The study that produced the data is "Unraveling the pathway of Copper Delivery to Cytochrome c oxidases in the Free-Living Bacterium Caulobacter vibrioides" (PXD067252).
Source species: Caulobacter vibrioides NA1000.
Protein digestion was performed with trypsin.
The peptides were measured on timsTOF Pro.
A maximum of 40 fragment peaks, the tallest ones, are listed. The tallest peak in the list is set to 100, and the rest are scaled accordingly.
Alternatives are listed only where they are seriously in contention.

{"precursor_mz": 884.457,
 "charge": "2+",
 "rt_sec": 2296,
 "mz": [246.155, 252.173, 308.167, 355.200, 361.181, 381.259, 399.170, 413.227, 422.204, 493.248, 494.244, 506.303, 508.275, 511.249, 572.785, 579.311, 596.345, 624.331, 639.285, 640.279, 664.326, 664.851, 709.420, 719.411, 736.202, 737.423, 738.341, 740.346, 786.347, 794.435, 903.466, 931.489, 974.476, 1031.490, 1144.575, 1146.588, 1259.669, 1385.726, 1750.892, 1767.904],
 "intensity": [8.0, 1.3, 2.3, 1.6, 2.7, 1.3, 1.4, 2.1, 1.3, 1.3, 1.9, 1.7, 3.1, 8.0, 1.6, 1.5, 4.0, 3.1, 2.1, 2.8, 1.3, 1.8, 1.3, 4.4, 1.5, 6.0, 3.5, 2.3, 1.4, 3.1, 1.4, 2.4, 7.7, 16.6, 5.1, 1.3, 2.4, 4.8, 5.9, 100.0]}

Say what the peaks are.
mz,ion
246.155,y2 +AR
361.181,y3 +D
639.285,y5 +YD
738.341,y6 +V
974.476,y8 +HV
1031.490,y9 +G
1144.575,y10 +L
572.785,y10^2+
664.851,y12^2+ +AI
1385.726,y13 +G
511.249,b6
624.331,b7 +I
737.423,b8 +L
794.435,b9 +G
931.489,b10 +H
422.204,b5-H2O
493.248,b6-H2O
719.411,b8-H2O
709.420,a8
1767.904,precursor

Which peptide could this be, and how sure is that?
GPIDGAILGHVVYDDAR 99%

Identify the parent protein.
aldehyde dehydrogenase (NAD(+)) (CCNA_01274, A0A0H3C7Q9), residues 34 to 50.

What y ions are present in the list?
y2, y3, y5, y6, y8, y9, y10, y12 and y13.

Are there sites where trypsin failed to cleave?
No missed sites.